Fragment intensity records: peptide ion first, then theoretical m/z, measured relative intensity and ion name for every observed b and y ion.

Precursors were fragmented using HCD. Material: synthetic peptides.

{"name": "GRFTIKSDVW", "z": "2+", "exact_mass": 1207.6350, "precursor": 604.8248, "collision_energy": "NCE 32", "mz": [205.097,214.130,304.166,352.216,361.198,395.732,453.246,462.246,502.780,575.330,634.320,703.425,747.404,790.457,905.484,995.520,1004.552], "ab": [46,5,16,3,3,15,100,12,36,47,6,45,1,8,58,2,11], "annotation": ["y1","b2","y2","b6++","b3","b7++","b8++","b4","b9++","b5","y5","b6","y6","b7","b8","y8","b9"]}

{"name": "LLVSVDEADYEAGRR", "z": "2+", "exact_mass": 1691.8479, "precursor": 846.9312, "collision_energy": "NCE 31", "mz": [175.119,227.175,326.244,331.220,388.242,413.276,433.709,459.279,469.228,512.344,533.749,588.321,591.263,627.371,640.797,684.313,733.847,751.385,756.414,790.389,827.451,866.411,937.449,942.478,1066.491,1181.518,1280.587,1367.619,1518.743], "ab": [41,90,15,2,2,13,3,23,13,3,100,5,7,6,7,21,31,78,3,15,2,9,11,10,13,12,4,12,7], "annotation": ["y1","b2","b3","y2","y3","b4","y7++","y4","y8++","b5","y9++","y5","y10++","b6","y11++","y12++","y13++","y6","b7","y14++","b8","y7","y8","b9","y9","y10","y11","y12","b14"]}

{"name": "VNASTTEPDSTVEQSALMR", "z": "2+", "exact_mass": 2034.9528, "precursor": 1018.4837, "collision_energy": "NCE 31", "mz": [175.119,214.119,285.156,306.159,372.188,419.243,473.235,490.281,577.313,667.324,703.326,705.371,834.414,933.482,1034.530,1121.562,1236.589,1333.642,1462.684,1563.732,1664.780,1751.812], "ab": [3,12,9,2,2,2,1,2,5,6,2,7,8,4,4,16,3,100,13,14,6,4], "annotation": ["y1","b2","b3","y2","b4","y3","b5","y4","y5","y12++","b7","y6","y7","y8","y9","y10","y11","y12","y13","y14","y15","y16"]}

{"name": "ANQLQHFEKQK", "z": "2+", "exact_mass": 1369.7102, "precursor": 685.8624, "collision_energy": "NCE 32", "mz": [147.113,186.087,275.171,314.146,403.266,408.722,427.230,472.751,529.293,532.309,548.780,555.289,593.322,612.810,650.344,679.377,692.347,816.436,839.416,944.495,968.458,1057.579,1096.553,1185.637,1224.612], "ab": [35,40,38,100,44,3,30,2,12,28,7,10,22,32,29,45,31,78,28,41,42,44,32,9,9], "annotation": ["y1","b2","y2","b3","y3","y6++","b4","y7++","y8++","y4","b9++","b5","y9++","b10++","y10++","y5","b6","y6","b7","y7","b8","y8","b9","y9","b10"]}

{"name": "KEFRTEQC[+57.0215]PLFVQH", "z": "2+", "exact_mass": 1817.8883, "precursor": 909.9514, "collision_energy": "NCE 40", "mz": [156.077,258.145,284.135,383.204,405.213,460.235,530.272,540.251,561.314,588.777,645.319,718.853,791.405,919.463,1079.494,1289.631,1436.699], "ab": [100,2,6,5,2,4,4,16,5,10,10,2,11,9,6,4,2], "annotation": ["y1","b2","y2","y3","b3","b7++","y4","b8++","b4","b9++","b10++","b11++","b6","b7","b8","b10","b11"]}

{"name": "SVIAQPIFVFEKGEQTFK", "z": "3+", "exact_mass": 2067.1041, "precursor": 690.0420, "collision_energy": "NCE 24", "mz": [147.113,187.108,300.192,371.229,499.287,557.282,606.817,680.351,709.352,736.893,785.419,837.446,849.448,884.967,941.509,1113.557,1359.694,1569.831], "ab": [1,37,24,12,5,2,2,4,2,2,100,2,29,78,75,2,2,1], "annotation": ["y1","b2","b3","b4","b5","y9++","y10++","y11++","y6","y12++","y13++","y7","y14++","y15++","y16++","y9","y11","y13"]}

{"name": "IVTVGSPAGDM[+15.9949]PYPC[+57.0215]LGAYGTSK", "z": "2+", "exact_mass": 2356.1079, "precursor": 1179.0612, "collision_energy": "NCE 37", "mz": [147.113,213.160,234.145,314.207,335.193,392.214,470.297,555.277,557.329,626.314,657.313,683.336,796.420,900.900,956.451,1053.503,1216.567,1313.620,1460.655,1632.703,1800.793], "ab": [10,46,22,33,11,38,2,42,2,16,3,43,20,2,7,100,7,27,3,2,1], "annotation": ["y1","b2","y2","b3","y3","y4","b5","y5","b6","y6","y12++","y7","y8","y17++","y9","y10","y11","y12","y13","y15","y17"]}

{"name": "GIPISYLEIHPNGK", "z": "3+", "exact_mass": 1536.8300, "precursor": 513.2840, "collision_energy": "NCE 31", "mz": [147.113,171.113,204.134,268.166,276.648,318.177,333.190,397.711,415.230,454.253,535.785,552.289,579.301,635.843,665.373,684.370,794.416,907.500,1070.563,1157.595,1270.679], "ab": [2,14,6,2,11,10,14,1,92,26,17,31,100,28,25,26,41,39,12,39,4], "annotation": ["y1","b2","y2","b3","y5++","y3","y6++","y7++","y4","y8++","y9++","y5","y10++","y11++","y6","y12++","y7","y8","y9","y10","y11"]}

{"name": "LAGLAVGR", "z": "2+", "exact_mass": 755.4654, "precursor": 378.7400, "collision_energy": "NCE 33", "mz": [175.119,185.128,232.140,242.150,331.209,402.246,515.330,572.352,643.389], "ab": [94,31,12,36,12,47,7,100,61], "annotation": ["y1","b2","y2","b3","y3","y4","y5","y6","y7"]}

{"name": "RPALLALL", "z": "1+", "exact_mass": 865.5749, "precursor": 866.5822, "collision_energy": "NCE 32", "mz": [245.186,254.161,325.198,438.282,551.366,622.404,710.481,735.488], "ab": [10,77,13,16,25,25,19,100], "annotation": ["y2","b2","b3","b4","b5","b6","y7","b7"]}